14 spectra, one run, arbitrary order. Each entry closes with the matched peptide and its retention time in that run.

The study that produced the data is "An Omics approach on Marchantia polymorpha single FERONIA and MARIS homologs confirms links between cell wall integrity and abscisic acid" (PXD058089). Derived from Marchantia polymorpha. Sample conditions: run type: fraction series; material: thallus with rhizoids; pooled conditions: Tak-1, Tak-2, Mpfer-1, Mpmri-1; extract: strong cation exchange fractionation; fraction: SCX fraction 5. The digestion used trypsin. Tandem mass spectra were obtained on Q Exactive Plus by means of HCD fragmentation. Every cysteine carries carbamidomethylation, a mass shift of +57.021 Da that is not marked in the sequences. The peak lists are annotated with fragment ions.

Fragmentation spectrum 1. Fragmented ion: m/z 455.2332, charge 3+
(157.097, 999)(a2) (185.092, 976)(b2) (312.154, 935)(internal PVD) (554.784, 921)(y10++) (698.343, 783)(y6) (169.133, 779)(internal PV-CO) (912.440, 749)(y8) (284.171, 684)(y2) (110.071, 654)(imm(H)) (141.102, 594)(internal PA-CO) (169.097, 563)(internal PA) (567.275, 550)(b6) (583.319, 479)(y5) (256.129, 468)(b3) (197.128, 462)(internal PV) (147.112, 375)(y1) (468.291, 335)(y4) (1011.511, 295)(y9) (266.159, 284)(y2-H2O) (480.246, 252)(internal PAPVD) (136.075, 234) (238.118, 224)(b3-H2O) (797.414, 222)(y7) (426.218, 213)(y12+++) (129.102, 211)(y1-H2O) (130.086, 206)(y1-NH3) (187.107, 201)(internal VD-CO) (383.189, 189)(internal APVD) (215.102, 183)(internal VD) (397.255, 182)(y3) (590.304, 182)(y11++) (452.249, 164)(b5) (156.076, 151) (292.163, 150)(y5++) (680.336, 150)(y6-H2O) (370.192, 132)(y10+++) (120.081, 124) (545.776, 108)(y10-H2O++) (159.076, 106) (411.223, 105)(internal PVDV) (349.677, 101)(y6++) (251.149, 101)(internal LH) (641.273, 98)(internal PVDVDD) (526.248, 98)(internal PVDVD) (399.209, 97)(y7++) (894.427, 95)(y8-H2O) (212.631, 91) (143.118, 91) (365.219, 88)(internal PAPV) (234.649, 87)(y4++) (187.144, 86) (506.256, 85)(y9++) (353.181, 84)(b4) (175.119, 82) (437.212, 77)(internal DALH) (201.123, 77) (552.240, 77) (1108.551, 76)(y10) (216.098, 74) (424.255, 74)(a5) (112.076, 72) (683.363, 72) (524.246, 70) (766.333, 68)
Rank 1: SPAPVDVDDALHK
Match confidence: 98%
tR = 51.3 min

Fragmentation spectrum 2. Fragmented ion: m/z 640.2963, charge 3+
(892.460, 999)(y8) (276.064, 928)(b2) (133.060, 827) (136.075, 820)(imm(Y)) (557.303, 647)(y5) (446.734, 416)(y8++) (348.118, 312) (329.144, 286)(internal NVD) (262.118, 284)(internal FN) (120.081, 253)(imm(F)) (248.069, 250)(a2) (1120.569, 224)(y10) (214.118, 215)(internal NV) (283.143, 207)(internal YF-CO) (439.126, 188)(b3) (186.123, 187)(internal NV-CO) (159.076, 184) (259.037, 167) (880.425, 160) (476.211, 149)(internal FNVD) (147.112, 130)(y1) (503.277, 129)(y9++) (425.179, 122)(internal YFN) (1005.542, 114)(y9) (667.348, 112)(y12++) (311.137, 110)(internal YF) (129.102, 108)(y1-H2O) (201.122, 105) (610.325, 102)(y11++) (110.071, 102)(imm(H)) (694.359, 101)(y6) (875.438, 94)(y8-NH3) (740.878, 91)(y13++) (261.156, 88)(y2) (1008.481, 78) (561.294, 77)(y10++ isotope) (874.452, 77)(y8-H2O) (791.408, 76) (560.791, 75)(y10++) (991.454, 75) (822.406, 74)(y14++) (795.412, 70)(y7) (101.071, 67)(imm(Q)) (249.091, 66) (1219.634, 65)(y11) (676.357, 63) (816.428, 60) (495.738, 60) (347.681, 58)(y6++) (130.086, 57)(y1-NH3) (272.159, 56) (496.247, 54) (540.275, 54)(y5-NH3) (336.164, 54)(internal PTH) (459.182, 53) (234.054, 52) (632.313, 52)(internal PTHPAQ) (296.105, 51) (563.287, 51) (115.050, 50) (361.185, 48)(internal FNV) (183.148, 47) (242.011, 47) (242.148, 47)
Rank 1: DCYFNVDIPTHPAQNK
Match confidence: 99%
tR = 74.3 min

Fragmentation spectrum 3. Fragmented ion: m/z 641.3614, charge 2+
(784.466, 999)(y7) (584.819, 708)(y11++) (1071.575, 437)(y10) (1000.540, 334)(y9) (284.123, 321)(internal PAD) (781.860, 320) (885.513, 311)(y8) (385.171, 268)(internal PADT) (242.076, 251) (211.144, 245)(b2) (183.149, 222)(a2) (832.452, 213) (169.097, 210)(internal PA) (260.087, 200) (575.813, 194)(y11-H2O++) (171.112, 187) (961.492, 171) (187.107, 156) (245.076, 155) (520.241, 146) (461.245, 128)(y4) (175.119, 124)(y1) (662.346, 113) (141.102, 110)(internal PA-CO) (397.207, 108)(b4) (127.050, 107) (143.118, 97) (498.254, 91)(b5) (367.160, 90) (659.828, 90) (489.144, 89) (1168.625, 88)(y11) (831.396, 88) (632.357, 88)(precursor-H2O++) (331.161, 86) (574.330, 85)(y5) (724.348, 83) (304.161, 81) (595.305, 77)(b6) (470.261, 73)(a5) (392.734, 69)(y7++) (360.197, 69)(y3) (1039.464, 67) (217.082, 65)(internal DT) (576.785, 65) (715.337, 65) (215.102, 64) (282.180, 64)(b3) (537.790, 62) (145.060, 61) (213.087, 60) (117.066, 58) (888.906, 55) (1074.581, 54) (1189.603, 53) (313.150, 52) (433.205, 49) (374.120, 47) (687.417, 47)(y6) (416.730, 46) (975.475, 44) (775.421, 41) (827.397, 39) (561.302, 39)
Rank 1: LPADTPLLTGQR
Match confidence: 99%
Another precursor seems to contribute: GSDVDEEDLEGLTKEER/3 at m/z 640.96, with 145.060: b2, 260.087: b3, 304.161: y2, 433.205: y3, 662.346: y5, 832.452: y7, 961.492: y8, 1074.581: y9, 1189.603: y10
tR = 64.4 min

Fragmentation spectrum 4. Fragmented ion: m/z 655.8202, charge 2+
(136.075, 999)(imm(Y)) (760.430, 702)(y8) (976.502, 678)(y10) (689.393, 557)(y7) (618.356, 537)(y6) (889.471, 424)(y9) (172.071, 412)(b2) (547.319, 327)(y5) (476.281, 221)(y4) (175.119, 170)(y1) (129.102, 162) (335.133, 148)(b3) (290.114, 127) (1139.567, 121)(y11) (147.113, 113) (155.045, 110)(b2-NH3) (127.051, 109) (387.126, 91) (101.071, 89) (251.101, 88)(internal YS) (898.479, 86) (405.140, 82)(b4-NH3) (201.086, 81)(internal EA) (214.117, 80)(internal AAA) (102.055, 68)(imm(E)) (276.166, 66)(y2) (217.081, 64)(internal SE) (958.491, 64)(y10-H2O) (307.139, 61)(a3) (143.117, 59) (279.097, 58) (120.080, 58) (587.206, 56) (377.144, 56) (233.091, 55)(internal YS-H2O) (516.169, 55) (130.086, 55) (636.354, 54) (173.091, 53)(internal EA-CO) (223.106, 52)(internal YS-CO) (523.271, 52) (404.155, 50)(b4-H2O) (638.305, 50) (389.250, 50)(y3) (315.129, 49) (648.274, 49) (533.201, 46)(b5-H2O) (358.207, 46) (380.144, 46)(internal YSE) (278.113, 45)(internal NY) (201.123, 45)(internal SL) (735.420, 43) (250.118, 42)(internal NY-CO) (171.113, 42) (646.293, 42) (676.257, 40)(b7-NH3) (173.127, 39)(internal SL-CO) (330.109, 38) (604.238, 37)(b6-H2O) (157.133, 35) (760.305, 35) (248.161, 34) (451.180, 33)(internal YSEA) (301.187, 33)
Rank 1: GNYSEAAAASLTR
Match confidence: 99%
tR = 48.5 min

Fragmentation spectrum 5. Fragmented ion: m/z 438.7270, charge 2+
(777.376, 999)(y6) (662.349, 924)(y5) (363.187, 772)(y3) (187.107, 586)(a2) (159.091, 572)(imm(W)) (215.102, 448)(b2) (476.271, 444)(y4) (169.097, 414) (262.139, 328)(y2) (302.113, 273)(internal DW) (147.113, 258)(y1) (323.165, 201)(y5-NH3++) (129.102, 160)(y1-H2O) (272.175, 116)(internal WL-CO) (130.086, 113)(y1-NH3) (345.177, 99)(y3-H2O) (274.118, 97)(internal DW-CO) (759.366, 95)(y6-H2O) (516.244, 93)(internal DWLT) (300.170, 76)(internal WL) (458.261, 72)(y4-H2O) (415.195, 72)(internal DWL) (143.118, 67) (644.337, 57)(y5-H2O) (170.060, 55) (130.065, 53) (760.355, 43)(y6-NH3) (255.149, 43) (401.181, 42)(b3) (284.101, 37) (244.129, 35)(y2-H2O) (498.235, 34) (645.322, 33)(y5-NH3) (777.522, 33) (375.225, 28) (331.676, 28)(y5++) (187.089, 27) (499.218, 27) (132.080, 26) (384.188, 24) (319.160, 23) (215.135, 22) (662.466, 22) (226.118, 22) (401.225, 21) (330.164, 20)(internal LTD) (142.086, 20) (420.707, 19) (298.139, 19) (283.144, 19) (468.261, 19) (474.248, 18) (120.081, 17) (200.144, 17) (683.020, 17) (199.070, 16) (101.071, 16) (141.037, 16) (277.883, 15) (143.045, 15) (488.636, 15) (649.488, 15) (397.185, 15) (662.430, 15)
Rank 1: VDWLTDK
Match confidence: 99%
tR = 55.2 min

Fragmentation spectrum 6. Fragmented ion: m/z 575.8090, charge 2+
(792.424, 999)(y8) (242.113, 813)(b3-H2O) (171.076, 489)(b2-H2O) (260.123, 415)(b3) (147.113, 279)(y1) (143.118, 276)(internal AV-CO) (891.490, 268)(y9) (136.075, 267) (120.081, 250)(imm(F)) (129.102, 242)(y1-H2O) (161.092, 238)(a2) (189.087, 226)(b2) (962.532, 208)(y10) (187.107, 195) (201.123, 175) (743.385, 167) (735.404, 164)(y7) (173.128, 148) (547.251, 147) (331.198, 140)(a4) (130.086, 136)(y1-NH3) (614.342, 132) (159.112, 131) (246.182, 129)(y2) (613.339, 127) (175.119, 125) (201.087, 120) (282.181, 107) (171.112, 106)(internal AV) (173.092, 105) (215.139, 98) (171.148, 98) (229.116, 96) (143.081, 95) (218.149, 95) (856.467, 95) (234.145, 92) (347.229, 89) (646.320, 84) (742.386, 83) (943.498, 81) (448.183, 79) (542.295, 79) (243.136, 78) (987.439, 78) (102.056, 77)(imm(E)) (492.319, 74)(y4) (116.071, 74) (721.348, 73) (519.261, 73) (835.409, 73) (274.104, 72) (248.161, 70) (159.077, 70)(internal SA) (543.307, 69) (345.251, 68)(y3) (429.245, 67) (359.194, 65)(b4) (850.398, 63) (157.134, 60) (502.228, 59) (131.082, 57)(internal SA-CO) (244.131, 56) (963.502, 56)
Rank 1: TSAVGGGEFVVK
Match confidence: 99%
tR = 50.9 min

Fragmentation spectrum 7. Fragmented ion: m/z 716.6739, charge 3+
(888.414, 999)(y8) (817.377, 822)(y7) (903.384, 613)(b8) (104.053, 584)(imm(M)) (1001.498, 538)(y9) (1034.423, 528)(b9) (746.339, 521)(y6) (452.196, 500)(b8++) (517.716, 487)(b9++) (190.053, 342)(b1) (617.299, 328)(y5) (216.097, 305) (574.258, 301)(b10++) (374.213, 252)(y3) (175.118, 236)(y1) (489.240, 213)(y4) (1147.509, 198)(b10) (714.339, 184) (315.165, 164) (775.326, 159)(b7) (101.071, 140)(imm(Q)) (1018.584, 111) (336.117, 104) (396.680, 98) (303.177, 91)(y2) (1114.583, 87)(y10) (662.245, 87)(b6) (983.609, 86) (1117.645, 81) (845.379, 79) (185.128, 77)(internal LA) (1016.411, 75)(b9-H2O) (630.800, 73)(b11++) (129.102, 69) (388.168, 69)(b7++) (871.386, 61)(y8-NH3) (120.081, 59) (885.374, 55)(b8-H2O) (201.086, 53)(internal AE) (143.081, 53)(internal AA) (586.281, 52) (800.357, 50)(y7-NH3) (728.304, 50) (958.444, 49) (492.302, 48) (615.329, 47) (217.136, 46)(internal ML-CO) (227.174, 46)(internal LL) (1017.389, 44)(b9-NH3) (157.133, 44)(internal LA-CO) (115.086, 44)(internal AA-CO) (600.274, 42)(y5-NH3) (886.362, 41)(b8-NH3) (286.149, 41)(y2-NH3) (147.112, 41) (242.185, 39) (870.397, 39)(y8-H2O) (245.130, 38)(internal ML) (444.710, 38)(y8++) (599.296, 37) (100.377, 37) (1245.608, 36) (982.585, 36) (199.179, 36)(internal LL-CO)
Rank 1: [Acetyl]-M[Oxidation]DDKGGIQMLLAAEQDAQR
Match confidence: 99%
tR = 86.4 min

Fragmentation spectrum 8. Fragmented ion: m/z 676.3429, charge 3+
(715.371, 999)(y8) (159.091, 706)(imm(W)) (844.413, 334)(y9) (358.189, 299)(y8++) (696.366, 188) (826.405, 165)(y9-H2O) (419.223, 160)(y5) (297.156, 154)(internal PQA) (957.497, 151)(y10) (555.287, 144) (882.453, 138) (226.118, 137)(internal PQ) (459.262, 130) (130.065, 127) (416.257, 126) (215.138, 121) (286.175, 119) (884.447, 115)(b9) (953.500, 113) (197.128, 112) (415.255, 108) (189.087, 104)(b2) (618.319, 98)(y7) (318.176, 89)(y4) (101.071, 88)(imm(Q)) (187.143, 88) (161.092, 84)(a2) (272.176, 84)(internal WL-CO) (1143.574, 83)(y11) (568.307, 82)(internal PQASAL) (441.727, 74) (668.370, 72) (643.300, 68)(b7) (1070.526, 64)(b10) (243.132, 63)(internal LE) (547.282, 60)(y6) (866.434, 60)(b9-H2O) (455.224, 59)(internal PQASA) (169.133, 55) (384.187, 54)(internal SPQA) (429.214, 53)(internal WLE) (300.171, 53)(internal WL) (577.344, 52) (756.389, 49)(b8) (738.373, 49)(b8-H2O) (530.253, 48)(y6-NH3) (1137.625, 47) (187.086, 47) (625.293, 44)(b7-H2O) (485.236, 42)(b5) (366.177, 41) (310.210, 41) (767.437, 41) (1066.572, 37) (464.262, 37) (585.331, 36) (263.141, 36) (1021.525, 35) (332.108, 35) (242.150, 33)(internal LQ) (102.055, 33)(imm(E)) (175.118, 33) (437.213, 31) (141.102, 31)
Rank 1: TSPQASALQWLEPAQTGGGK
Match confidence: 99%
Another precursor seems to contribute: TLAIADVLPAPDR/2 at m/z 676.38, with 175.118: y1, 215.138: b2, 286.175: b3, 555.287: y5, 668.370: y6, 767.437: y7, 953.500: y9, 1137.625: y11
tR = 82.9 min

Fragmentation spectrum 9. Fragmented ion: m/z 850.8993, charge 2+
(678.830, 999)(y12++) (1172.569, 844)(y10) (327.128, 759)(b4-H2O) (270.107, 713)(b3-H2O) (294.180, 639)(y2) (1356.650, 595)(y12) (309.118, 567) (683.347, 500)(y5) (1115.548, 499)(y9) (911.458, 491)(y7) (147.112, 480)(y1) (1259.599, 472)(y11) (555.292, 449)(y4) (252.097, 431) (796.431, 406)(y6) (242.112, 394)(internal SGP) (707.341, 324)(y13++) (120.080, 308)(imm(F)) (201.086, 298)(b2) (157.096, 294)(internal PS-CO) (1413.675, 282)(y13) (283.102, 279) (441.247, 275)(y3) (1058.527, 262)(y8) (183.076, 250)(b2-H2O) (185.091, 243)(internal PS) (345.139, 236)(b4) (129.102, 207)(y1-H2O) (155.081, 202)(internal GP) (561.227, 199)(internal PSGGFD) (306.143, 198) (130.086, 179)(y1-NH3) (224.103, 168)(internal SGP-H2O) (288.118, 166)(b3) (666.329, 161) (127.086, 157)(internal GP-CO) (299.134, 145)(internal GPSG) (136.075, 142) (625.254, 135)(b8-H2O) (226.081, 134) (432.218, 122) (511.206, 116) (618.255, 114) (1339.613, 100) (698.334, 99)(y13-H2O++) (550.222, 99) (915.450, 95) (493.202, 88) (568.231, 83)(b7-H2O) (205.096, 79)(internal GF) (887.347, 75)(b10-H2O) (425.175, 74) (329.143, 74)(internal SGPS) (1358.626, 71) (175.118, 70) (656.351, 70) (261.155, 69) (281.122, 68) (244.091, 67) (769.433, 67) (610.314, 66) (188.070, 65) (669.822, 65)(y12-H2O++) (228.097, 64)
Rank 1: [Acetyl]-GTSGPSGGFDIQNFFK
Match confidence: 99%
tR = 96.4 min

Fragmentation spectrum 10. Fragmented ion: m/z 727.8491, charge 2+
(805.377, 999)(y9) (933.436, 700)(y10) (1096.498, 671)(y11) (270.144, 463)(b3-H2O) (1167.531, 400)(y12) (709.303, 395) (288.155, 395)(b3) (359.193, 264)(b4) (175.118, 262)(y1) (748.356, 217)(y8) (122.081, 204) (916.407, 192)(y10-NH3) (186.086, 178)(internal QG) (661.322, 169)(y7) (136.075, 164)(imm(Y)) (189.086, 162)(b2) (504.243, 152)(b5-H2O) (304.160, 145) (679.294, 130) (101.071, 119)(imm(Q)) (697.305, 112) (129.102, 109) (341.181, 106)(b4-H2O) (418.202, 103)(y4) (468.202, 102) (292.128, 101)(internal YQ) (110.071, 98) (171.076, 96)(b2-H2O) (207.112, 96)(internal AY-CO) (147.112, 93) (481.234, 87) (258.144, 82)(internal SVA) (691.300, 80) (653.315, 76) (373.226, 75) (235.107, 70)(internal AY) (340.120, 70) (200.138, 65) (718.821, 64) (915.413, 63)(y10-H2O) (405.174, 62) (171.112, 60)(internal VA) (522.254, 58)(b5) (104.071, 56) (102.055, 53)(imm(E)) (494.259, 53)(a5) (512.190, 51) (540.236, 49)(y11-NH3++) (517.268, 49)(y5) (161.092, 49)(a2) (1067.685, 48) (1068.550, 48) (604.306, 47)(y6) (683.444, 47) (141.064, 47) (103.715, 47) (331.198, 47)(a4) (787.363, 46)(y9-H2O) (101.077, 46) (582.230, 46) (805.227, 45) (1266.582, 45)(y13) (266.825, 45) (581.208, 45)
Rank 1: TSVAYQGSGSVEGGR
Match confidence: 99%
tR = 32.1 min

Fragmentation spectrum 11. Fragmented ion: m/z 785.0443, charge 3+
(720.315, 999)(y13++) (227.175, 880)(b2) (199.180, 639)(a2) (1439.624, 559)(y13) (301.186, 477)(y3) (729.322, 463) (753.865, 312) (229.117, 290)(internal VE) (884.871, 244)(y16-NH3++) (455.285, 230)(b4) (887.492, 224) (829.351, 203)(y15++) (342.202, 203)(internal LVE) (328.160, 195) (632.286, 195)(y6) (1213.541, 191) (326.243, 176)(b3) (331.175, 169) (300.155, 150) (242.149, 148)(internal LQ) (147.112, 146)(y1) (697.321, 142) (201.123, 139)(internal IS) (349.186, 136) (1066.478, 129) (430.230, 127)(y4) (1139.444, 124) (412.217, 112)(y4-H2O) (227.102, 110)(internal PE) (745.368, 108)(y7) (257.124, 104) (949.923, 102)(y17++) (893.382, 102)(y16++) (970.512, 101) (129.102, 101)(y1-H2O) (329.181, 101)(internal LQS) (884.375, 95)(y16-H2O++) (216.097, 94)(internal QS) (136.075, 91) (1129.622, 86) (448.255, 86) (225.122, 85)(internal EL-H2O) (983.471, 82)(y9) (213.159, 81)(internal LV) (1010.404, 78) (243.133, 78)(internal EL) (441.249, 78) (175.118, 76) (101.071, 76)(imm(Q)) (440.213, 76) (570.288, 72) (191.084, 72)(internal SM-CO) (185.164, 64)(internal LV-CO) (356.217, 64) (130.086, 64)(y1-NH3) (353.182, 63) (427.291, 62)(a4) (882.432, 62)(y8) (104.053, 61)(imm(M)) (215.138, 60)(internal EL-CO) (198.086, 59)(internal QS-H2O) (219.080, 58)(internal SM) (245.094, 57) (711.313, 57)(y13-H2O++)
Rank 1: LLVELQSMPEDDTHISDEPGK
Match confidence: 99%
tR = 78.2 min

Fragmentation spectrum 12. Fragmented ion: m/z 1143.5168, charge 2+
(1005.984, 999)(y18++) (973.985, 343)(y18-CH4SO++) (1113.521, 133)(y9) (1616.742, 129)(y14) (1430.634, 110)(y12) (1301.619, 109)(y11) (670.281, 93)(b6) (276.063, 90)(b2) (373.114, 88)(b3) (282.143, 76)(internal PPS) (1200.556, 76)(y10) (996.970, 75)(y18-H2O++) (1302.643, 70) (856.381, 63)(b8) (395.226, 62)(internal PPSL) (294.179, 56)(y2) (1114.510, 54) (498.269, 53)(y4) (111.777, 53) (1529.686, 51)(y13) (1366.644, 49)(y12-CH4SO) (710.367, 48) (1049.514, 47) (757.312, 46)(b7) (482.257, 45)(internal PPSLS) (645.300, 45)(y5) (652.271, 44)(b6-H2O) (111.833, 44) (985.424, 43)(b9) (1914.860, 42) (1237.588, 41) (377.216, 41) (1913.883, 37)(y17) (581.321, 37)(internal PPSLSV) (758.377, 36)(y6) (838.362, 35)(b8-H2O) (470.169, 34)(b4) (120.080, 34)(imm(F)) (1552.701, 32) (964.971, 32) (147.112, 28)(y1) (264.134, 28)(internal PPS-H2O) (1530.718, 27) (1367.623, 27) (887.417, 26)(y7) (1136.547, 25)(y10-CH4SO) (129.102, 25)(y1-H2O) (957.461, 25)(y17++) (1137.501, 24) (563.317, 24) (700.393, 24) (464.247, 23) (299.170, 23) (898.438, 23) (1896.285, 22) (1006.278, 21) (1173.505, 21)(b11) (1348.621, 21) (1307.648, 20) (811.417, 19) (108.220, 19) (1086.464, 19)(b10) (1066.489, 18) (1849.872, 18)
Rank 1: CDPPSLSVETSPEELM[Oxidation]GFFK
Match confidence: 99%
tR = 90.1 min

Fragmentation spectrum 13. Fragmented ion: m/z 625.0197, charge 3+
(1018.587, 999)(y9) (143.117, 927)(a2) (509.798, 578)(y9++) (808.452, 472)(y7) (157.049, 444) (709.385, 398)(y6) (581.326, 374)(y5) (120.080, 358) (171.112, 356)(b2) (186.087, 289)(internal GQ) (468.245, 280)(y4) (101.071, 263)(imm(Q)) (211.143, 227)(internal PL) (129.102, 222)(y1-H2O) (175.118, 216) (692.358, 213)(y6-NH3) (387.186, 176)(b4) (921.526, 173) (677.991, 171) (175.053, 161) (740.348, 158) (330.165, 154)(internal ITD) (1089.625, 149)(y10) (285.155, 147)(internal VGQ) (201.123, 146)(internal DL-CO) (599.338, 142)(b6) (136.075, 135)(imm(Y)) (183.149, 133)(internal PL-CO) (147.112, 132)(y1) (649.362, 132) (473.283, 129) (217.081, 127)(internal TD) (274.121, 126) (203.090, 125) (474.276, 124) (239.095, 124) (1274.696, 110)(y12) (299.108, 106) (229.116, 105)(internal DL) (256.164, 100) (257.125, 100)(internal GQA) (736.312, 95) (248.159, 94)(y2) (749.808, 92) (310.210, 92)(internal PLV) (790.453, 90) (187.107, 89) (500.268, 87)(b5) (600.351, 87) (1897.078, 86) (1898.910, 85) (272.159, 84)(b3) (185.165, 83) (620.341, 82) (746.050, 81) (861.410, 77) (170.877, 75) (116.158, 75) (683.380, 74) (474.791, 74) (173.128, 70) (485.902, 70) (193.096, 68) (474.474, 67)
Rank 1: GITDLVGQAPLVQLGYTK
Match confidence: 99%
tR = 90.3 min

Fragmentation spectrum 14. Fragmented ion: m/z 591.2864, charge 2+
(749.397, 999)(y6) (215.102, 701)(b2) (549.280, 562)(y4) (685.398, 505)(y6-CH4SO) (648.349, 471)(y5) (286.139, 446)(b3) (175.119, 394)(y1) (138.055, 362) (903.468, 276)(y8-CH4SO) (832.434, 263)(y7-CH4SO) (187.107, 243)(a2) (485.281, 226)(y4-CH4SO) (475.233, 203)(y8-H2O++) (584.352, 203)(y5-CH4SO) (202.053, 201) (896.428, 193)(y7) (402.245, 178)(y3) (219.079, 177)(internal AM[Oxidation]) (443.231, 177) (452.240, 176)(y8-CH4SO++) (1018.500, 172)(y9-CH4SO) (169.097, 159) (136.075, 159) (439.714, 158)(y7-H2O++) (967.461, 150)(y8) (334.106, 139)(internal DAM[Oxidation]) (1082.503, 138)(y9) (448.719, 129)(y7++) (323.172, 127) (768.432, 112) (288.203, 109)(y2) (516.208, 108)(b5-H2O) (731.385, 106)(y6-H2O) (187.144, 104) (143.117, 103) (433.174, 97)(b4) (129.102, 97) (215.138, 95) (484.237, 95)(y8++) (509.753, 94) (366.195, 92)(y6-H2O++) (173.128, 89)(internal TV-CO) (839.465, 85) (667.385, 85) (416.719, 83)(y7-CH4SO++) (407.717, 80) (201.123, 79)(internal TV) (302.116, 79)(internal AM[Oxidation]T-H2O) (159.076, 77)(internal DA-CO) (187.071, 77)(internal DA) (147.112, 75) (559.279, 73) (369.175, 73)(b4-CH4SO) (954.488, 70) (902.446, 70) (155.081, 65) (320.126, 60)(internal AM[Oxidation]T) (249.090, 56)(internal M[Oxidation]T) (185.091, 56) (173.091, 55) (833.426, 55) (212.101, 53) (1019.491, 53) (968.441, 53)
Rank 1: VDAM[Oxidation]TVM[Oxidation]NIR
Match confidence: 99%
tR = 40.9 min